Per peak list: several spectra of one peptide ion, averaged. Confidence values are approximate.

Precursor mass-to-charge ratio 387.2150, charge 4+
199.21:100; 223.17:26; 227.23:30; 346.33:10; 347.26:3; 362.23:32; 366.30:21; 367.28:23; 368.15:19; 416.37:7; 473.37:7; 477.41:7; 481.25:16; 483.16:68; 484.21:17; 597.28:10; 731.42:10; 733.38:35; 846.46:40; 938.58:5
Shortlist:
1) LILHLHDDDLSVR [about even]
Assigned peaks:
- a2, 199.21
- b2, 227.23
- b4, 477.41
- y8-H2O, 938.58

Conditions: The sample comes from Zea mays. Peptides were fragmented with HCD. Fragments were measured at unit resolution, so match them within 0.5 m/z.